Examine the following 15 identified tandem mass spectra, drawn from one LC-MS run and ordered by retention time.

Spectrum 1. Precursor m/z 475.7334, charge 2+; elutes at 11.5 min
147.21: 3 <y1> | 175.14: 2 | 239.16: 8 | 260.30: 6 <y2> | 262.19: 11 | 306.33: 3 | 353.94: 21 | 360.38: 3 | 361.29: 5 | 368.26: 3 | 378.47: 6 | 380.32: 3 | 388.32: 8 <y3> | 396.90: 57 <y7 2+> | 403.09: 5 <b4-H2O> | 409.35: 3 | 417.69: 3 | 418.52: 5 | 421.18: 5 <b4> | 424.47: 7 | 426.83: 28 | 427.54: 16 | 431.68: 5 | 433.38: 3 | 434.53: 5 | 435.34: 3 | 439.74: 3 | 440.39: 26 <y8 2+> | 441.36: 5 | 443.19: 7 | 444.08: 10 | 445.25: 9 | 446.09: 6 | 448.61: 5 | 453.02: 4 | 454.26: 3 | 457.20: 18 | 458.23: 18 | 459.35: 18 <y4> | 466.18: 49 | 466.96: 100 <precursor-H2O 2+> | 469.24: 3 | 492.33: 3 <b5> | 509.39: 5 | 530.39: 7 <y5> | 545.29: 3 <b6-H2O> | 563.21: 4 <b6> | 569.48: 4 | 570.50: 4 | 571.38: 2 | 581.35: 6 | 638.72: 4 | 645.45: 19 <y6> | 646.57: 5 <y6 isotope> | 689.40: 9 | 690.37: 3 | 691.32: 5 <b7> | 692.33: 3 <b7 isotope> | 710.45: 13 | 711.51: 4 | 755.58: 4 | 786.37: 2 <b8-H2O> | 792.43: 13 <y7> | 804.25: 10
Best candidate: ASM(+15.99)DAAQLK, confident
Mods: oxidation on M3
Matched intensity: 45%
Measured neutral mass: 949.452 Da

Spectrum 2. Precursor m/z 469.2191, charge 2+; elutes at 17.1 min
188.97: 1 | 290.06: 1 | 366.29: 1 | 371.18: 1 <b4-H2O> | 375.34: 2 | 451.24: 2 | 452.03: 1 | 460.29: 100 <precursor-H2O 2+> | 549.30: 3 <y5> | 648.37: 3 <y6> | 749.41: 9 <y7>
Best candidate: GMTVDEASK, probable
Mods: none
Matched intensity: 93%
Measured neutral mass: 936.424 Da

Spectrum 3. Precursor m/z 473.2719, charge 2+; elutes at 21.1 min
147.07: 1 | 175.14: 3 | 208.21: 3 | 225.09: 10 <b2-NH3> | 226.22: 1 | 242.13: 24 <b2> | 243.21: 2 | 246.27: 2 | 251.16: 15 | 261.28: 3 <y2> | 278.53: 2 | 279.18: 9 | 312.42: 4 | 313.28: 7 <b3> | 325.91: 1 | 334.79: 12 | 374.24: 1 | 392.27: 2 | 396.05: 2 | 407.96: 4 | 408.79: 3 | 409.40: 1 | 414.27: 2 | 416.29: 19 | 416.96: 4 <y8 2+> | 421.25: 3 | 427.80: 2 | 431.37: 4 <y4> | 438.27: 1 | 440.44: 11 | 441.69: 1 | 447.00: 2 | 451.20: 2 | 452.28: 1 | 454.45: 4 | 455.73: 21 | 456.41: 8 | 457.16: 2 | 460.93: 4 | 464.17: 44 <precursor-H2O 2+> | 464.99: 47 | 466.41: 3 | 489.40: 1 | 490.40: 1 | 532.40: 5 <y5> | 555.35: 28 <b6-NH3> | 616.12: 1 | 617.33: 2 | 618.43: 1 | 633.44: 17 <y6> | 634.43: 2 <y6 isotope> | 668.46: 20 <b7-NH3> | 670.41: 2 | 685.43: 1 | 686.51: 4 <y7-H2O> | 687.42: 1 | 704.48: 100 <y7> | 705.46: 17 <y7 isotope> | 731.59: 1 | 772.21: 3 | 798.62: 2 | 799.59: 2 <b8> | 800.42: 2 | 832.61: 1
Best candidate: LQATTGLNK, confident
Mods: none
Matched intensity: 57%
Measured neutral mass: 944.529 Da

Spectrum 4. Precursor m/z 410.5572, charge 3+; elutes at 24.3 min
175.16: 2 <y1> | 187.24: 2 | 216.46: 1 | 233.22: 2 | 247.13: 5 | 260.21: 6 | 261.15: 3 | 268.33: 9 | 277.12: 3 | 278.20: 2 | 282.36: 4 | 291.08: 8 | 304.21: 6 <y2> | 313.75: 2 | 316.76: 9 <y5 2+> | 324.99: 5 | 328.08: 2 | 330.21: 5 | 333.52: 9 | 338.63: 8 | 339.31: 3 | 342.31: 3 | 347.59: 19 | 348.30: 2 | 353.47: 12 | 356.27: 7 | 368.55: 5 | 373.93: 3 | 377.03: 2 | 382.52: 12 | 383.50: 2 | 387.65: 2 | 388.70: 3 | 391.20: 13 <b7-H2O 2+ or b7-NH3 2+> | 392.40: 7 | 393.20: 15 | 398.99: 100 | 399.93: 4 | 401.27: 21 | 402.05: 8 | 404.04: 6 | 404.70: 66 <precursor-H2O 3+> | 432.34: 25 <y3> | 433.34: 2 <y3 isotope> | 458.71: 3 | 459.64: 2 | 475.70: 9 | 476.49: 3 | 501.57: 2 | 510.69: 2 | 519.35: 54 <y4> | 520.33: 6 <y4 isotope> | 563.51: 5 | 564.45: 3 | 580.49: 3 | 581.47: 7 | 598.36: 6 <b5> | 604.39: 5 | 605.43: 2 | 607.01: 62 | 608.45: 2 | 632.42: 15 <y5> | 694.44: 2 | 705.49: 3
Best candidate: QKNLNLSQER, confident
Mods: none
Matched intensity: 32%
Measured neutral mass: 1228.650 Da

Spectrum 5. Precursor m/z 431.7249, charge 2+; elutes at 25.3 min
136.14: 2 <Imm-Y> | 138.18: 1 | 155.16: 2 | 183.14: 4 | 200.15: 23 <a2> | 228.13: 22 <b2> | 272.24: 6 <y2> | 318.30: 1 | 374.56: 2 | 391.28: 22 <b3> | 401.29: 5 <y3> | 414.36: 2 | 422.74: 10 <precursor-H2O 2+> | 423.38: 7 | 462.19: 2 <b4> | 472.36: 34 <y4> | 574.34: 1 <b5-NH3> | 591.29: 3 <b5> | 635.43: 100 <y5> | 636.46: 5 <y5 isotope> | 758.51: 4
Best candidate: NLYAEPR, confident
Mods: none
Matched intensity: 91%
Measured neutral mass: 861.435 Da

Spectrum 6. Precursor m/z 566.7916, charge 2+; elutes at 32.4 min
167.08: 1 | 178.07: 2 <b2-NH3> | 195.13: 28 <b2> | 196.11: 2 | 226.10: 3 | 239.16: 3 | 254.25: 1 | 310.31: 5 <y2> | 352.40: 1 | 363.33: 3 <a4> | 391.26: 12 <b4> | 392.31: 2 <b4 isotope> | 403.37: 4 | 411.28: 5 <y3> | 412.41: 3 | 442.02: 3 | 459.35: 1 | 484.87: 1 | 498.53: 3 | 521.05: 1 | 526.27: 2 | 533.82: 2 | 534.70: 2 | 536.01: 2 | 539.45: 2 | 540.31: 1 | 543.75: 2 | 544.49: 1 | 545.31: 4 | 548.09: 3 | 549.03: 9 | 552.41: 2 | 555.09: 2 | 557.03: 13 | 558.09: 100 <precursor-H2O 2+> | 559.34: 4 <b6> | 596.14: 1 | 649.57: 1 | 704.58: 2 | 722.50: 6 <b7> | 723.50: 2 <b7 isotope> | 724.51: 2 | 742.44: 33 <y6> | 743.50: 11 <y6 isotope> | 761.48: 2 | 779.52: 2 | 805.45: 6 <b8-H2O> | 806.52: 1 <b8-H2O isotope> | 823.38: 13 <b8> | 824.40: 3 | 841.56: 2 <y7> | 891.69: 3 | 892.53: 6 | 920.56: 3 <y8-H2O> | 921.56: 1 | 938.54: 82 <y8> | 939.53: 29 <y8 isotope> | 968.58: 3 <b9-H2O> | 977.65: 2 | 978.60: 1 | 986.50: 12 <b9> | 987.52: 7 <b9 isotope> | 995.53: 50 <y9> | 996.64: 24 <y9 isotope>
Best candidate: HGPVPAYTYK, confident
Mods: none
Matched intensity: 81%
Protein: Phage-like protein (ERS852511_05117, A0A174V4I4)
Measured neutral mass: 1131.569 Da

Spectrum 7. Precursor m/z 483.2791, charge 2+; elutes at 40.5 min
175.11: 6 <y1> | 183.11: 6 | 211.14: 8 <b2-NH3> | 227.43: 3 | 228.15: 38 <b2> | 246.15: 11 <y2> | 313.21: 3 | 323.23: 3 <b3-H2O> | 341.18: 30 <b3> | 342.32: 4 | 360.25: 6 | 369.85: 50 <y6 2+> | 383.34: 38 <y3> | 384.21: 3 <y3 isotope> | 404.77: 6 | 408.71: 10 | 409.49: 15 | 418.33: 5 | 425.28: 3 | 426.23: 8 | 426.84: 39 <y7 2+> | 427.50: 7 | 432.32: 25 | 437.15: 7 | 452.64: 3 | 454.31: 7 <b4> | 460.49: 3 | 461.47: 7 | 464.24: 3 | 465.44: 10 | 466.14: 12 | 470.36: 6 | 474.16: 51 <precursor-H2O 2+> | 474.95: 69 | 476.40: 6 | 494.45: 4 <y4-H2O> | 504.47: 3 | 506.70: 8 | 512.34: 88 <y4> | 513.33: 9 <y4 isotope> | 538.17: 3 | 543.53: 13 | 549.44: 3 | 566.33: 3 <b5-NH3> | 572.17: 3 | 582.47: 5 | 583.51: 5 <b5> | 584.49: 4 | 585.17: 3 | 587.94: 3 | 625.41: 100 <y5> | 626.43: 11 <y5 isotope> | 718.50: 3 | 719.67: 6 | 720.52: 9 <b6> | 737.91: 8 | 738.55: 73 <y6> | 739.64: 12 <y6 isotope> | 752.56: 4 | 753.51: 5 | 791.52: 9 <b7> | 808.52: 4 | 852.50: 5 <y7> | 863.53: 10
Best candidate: LNLLEHAR, confident
Mods: none
Matched intensity: 66%
Measured neutral mass: 964.544 Da

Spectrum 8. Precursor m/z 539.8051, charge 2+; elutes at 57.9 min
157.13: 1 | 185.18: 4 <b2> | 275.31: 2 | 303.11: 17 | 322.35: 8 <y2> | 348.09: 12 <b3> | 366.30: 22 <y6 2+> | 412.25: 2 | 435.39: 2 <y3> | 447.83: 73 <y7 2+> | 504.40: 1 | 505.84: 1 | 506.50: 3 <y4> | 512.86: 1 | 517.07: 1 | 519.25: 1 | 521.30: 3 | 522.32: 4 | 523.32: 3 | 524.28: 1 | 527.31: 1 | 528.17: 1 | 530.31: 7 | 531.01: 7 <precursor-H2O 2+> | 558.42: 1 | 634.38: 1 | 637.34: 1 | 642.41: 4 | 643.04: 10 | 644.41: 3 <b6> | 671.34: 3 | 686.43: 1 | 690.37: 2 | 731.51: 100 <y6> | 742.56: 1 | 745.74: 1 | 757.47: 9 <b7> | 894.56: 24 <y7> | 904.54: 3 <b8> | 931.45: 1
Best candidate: ALYPQAIFR, confident
Mods: none
Matched intensity: 78%
Measured neutral mass: 1077.596 Da

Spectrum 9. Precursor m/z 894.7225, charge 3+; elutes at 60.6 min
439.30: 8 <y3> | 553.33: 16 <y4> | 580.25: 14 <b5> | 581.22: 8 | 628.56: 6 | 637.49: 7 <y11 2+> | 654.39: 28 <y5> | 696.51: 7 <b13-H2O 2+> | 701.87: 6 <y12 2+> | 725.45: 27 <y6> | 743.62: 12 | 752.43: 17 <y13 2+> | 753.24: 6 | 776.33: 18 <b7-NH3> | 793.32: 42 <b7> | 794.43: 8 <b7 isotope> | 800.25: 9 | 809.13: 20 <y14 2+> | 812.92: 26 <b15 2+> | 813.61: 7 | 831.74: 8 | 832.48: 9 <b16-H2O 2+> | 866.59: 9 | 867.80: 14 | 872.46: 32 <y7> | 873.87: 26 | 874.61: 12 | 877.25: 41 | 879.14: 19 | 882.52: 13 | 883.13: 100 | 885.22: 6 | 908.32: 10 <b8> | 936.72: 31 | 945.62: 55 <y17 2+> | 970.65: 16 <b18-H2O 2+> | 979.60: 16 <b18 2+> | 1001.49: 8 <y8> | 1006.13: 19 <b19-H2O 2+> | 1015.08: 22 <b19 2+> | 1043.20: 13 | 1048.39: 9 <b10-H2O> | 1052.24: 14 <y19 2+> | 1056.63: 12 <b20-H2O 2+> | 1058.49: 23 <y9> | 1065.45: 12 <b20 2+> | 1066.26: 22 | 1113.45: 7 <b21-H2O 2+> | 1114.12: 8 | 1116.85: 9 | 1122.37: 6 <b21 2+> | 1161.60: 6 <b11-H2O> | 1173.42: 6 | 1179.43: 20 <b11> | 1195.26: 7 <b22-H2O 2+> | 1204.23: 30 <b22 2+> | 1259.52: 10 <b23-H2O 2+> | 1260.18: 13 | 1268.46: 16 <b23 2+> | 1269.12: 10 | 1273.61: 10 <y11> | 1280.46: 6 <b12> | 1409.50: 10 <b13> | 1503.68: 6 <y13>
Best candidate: GDM(+15.99)LM(+15.99)NVDGTLTENTGEFATNYEK, confident
Mods: oxidation on M3 and oxidation on M5
Matched intensity: 61%
Protein: Na(+)-translocating NADH-quinone reductase subunit C (nqrC, A0A6I0QNP5)
Measured neutral mass: 2681.146 Da

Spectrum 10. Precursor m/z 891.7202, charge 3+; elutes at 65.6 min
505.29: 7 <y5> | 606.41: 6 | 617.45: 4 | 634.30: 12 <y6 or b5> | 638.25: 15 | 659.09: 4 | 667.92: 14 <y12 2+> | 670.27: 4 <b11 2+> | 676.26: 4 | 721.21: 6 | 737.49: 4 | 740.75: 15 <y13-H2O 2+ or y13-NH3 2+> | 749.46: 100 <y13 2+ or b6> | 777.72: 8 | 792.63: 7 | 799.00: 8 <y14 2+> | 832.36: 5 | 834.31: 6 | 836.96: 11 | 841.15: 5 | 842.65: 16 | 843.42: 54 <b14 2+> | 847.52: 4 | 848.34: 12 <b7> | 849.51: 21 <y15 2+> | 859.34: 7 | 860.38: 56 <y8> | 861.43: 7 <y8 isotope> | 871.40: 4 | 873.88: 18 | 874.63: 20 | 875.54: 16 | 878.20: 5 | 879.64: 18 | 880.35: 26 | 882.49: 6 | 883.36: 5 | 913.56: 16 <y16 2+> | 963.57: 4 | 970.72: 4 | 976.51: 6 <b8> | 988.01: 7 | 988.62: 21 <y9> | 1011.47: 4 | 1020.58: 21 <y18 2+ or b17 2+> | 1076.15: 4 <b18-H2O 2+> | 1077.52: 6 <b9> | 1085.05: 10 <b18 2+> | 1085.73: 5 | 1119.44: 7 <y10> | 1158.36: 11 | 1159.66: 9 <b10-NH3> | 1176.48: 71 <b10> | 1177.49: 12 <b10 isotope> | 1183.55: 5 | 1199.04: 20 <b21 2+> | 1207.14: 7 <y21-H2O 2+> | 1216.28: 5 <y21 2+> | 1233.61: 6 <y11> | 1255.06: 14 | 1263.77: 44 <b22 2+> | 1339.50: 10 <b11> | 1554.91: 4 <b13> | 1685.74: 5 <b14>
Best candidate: LEEFDDVQTVYTNMKPEEGGNEE, confident
Mods: none
Matched intensity: 68%
Protein: Probable transcriptional regulatory protein BT_0627 (BT_0627, Q8AA38)
Measured neutral mass: 2672.139 Da

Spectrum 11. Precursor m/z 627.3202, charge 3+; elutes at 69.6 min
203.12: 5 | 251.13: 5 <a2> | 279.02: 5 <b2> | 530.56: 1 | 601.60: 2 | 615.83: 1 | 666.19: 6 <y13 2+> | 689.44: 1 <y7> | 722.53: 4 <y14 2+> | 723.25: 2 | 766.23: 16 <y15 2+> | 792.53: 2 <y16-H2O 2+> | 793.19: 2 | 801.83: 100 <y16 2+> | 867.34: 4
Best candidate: FMASIEAALEKGDVEAAK, probable
Mods: none
Matched intensity: 89%
Measured neutral mass: 1878.939 Da

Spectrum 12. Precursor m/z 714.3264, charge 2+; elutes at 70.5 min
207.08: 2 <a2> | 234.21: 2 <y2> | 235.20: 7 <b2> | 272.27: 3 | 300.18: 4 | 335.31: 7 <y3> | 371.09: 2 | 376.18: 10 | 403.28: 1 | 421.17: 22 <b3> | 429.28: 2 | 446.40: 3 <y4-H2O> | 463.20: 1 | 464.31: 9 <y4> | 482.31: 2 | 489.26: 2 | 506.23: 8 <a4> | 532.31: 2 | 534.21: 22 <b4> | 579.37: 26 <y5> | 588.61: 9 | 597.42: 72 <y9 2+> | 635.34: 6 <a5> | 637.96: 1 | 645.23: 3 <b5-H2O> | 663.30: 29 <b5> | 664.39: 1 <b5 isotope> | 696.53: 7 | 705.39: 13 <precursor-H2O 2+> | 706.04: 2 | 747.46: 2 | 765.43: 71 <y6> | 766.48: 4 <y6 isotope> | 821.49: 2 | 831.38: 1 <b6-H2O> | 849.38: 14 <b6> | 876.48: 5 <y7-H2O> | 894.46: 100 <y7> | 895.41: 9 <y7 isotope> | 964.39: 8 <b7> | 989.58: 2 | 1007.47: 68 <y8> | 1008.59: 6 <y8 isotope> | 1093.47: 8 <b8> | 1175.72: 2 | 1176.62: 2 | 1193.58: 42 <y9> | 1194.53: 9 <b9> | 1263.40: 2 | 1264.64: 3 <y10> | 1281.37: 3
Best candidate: YAWLEWDETSK, confident
Mods: none
Matched intensity: 91%
Protein: Small ribosomal subunit protein uS4 (rpsD, Q8A4A1)
Measured neutral mass: 1426.638 Da

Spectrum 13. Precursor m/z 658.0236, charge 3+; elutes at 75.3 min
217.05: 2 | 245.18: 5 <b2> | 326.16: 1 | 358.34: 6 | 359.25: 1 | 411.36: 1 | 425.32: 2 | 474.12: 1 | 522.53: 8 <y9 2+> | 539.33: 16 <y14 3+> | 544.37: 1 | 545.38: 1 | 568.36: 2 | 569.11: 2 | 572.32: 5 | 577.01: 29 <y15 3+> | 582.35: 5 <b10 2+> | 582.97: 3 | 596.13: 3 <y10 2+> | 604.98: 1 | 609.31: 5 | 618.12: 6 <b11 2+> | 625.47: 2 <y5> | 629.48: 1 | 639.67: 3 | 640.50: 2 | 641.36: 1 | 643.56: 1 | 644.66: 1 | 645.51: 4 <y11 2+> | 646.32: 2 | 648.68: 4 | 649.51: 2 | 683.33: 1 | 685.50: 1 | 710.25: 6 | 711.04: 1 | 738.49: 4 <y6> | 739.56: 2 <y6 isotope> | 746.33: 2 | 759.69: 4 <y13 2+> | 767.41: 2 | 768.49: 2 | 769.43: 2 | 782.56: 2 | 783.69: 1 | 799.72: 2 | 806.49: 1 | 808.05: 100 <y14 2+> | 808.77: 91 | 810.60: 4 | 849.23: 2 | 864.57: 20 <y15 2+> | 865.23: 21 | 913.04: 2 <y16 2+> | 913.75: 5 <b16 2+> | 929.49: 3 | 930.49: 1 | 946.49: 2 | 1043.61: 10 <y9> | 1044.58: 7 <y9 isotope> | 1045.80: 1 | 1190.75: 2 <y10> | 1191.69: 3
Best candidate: FPIPVEVFPHALSYVEK, confident
Mods: none
Matched intensity: 54%
Protein: Ribose 5-phosphate isomerase A (BT_1986, Q8A699)
Measured neutral mass: 1971.049 Da

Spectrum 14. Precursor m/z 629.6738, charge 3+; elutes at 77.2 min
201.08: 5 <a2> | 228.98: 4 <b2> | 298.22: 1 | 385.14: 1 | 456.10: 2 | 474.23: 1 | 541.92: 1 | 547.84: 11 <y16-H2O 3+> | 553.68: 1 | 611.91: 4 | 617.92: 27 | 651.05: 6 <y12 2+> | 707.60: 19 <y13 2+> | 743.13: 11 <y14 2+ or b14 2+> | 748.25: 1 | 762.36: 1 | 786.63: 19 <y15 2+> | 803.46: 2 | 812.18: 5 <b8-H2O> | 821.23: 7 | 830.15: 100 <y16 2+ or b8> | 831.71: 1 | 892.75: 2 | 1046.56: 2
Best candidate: DLSSAIDQLLADIEAGKK, probable
Mods: none
Matched intensity: 77%
Measured neutral mass: 1886.000 Da

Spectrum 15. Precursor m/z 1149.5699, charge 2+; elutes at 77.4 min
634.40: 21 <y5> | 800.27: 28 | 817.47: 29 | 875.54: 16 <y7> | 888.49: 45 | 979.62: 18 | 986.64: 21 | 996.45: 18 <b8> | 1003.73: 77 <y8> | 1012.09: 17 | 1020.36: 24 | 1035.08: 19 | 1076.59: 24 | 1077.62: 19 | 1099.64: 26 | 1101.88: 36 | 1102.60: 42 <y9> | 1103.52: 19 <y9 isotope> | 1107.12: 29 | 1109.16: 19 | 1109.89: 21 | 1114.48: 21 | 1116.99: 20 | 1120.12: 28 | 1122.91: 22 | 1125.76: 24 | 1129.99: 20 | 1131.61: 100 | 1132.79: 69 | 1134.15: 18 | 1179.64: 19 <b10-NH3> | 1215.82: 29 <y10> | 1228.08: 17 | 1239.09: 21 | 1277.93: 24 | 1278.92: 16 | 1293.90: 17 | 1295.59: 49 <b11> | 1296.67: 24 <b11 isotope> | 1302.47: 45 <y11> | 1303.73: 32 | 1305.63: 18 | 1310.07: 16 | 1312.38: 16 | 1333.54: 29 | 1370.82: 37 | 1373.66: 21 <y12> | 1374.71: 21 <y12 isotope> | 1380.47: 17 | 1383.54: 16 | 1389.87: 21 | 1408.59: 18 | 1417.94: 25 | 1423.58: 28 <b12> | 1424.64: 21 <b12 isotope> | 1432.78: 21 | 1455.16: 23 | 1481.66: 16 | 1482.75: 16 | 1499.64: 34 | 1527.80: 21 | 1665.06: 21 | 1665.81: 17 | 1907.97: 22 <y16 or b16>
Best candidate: LYNEEEFASLVQQINEMLK, probable
Mods: none
Matched intensity: 28%
Measured neutral mass: 2297.125 Da

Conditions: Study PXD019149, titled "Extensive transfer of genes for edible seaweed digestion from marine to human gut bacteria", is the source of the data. The sample was prepared from Bacteroides thetaiotaomicron. Digestion was done with trypsin. The measurements used LTQ Orbitrap Classic as the mass spectrometer and CID for fragmentation. Expect fragment mass errors of up to 0.5 m/z.